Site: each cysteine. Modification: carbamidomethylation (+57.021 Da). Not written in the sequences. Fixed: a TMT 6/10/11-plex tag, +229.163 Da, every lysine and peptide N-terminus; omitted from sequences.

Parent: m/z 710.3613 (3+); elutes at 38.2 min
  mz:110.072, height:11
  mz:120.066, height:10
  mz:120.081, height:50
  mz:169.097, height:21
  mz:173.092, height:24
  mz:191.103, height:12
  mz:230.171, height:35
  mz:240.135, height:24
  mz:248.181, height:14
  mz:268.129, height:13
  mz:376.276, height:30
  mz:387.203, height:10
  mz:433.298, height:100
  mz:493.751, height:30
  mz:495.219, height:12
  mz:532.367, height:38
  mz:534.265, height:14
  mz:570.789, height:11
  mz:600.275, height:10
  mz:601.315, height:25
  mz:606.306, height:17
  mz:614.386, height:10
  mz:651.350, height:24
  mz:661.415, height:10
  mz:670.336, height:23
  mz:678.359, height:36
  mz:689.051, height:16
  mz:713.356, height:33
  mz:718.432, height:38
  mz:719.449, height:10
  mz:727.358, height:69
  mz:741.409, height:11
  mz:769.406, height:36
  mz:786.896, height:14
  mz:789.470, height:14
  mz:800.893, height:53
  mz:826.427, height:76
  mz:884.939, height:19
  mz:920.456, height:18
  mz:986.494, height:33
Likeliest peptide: RLDCPDPGAQNFPAAVAT
ID confidence: confident
Modifications: only the fixed ones | Bonds covered: 11 of 17 | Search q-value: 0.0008 | Protein: RAB6-interacting golgin (Gorab, B1H222) | Measured neutral mass: 2128.062 Da
Annotation:
  mz:110.072, height:11, id:n/a
  mz:120.066, height:10, id:y1
  mz:120.081, height:50, id:imm F
  mz:169.097, height:21, id:n/a
  mz:173.092, height:24, id:y2-H2O
  mz:191.103, height:12, id:y2
  mz:230.171, height:35, id:cleaved tag
  mz:240.135, height:24, id:int. PAA
  mz:248.181, height:14, id:n/a
  mz:268.129, height:13, id:n/a
  mz:376.276, height:30, id:n/a
  mz:387.203, height:10, id:int. FPAA
  mz:433.298, height:100, id:n/a
  mz:493.751, height:30, id:b6++
  mz:495.219, height:12, id:n/a
  mz:532.367, height:38, id:n/a
  mz:534.265, height:14, id:n/a
  mz:570.789, height:11, id:b8++
  mz:600.275, height:10, id:n/a
  mz:601.315, height:25, id:n/a
  mz:606.306, height:17, id:b9++
  mz:614.386, height:10, id:b3
  mz:651.350, height:24, id:n/a
  mz:661.415, height:10, id:n/a
  mz:670.336, height:23, id:b10++
  mz:678.359, height:36, id:n/a
  mz:689.051, height:16, id:n/a
  mz:713.356, height:33, id:n/a
  mz:718.432, height:38, id:n/a
  mz:719.449, height:10, id:n/a
  mz:727.358, height:69, id:b11++
  mz:741.409, height:11, id:n/a
  mz:769.406, height:36, id:n/a
  mz:786.896, height:14, id:n/a
  mz:789.470, height:14, id:n/a
  mz:800.893, height:53, id:b12++
  mz:826.427, height:76, id:n/a
  mz:884.939, height:19, id:b14++
  mz:920.456, height:18, id:b15++
  mz:986.494, height:33, id:b6

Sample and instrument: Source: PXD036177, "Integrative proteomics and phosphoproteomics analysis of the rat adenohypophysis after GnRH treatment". Sample: Rattus norvegicus. Sample conditions: material: adenohypophysis; multiplexed conditions: negative control and GnRH (gonadorelin) treated. The protease here was trypsin. Instrument = Q Exactive HF; fragmentation = HCD.